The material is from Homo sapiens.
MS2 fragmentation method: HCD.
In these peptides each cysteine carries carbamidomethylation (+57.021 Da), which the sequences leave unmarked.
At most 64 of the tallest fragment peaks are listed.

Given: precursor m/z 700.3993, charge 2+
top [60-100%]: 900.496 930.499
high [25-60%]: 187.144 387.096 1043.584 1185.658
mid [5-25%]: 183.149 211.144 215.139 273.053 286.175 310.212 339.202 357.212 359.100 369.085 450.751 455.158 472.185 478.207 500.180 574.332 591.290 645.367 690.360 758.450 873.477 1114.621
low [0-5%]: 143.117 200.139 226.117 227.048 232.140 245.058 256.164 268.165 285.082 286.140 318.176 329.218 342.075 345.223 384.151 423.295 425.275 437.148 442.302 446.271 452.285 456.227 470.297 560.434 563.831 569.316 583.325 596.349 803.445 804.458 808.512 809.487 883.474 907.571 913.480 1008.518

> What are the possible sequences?
TLAALGDLAQTLGR
Chance of being right: 99%

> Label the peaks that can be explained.
187.144 → a2
215.139 → b2
232.140 → y2
256.164 → int LAA
268.165 → b3-H2O
286.140 → int LGD
286.175 → b3
329.218 → a4
339.202 → b4-H2O
345.223 → y3
357.212 → b4
442.302 → a5
446.271 → y4
452.285 → b5-H2O
470.297 → b5
574.332 → y5
645.367 → y6
758.450 → y7
873.477 → y8
913.480 → y9-NH3
930.499 → y9
1043.584 → y10
1114.621 → y11
1185.658 → y12

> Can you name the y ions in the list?
y2, y3, y4, y5, y6, y7, y8, y9, y10, y11 and y12.

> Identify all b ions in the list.
b2, b3, b4 and b5.

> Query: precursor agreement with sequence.
Error +0.7 ppm vs. calculated m/z 700.3988.

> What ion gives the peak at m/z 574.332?
m/z 574.332 is assigned as y5, that is, the last 5 residues (QTLGR), charge 1+.